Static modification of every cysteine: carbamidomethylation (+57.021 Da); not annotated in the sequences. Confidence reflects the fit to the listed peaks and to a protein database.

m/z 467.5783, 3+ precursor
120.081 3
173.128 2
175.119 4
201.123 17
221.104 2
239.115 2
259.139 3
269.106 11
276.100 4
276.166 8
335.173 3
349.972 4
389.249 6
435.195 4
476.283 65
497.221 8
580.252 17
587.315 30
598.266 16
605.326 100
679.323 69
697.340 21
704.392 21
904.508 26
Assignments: [(175.119, "y1 +R"), (276.166, "y2 +T"), (389.249, "y3 +L"), (476.283, "y4 +S"), (605.326, "y5 +E"), (704.392, "y6 +V"), (904.508, "y8 +TV"), (497.221, "b4"), (598.266, "b5 +T"), (697.340, "b6 +V"), (259.139, "y2-17"), (587.315, "y5-18"), (580.252, "b5-18"), (679.323, "b6-18"), (201.123, "a2"), (221.104, "int(HT-18)"), (239.115, "int(HT)"), (269.106, "int(MH)")]
Plausible peptides:
#1 DLMHTVVESLTR (prob. 99%)
Calculated mass: 1399.7129 Da
Intensity explained: 96%
Cleavages seen: 8 of 11
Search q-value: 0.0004
From protein: Collagen alpha-1(XIV) chain (COL14A1, Q05707)
Species: Homo sapiens
Peptide ends: one end was not made by the enzyme
Order not shown by the fragments: D1-H4

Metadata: Sampled organism(s): Homo sapiens. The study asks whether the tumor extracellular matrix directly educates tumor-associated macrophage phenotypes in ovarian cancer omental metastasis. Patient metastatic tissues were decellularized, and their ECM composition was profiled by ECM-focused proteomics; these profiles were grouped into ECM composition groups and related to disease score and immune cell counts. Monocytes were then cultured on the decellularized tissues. Conditions of this sample: clinical group: ovarian cancer metastasis; extract: ECM enrichment, urea solubilization, trypsin digest. The proteins had been digested by trypsin. Mass spectrometer: Q Exactive.